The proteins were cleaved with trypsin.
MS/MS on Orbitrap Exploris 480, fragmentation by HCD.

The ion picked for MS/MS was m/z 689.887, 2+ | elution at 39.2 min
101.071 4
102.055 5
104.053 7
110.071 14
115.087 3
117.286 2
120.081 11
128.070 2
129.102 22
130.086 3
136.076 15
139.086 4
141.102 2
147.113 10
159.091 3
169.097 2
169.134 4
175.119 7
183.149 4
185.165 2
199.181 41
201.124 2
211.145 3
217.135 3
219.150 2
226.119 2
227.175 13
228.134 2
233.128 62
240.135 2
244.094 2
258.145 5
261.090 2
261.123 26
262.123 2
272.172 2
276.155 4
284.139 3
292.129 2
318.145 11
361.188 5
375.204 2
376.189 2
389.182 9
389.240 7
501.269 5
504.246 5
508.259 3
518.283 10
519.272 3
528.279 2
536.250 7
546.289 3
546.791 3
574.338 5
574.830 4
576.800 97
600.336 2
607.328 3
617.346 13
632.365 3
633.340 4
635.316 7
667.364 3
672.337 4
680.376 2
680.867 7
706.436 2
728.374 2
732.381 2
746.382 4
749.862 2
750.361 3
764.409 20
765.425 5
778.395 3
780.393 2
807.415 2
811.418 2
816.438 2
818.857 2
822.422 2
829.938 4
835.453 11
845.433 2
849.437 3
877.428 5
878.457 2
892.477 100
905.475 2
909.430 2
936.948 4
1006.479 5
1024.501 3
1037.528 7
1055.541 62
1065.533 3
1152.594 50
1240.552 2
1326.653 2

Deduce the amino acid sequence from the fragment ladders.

A precursor at m/z 689.887 with charge 2+ means a neutral mass of 1377.759 Da.

In the y series, reading runs from the C-terminus and begins at water plus a proton (19.018):
y1 147.113: +128.095 = K
y2 276.155: +129.042 = E
y3 389.240: +113.085 = L/I
y4 518.283: +129.043 = E
y5 617.346: +99.063 = V
y7 835.453: +218.107 = a gap (could be A + F, in either order)
y8 892.477: +57.024 = G
y9 1055.541: +163.064 = Y
y10 1152.594: +97.053 = P
MH+ minus the last y ion: 226.17 = maybe L/I + L/I

Together the steps give (226.17 Da)PYG(218.107 Da)VELEK, with each open stretch written as its mass. L is written for L/I.

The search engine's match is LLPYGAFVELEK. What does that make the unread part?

LL weighs 226.168, for the gap of 226.17.
AF weighs 218.106, for the gap of 218.107.
The whole peptide comes to 1377.754 Da, against 1377.759 measured.

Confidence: 99%
Labelled peaks:
- 147.113: y1
- 276.155: y2
- 389.240: y3
- 518.283: y4
- 617.346: y5
- 835.453: y7
- 892.477: y8
- 1055.541: y9
- 528.279: y9²⁺
- 1152.594: y10
- 576.800: y10²⁺
- 633.340: y11²⁺
- 227.175: b2
- 129.102: y1-H2O
- 130.086: y1-NH3
- 258.145: y2-H2O
- 1037.528: y9-H2O
- 519.272: y9-H2O²⁺
- 199.181: a2
- 183.149: internal LP-CO
- 211.145: internal LP
- 233.128: internal PY-CO
- 261.123: internal PY
- 292.129: internal YGA
- 318.145: internal PYG
- 375.204: internal GAFV
- 376.189: internal FVE
- 389.182: internal PYGA
- 536.250: internal PYGAF
- 635.316: internal PYGAFV
- 102.055: imm. E
- 120.081: imm. F
- 136.076: imm. Y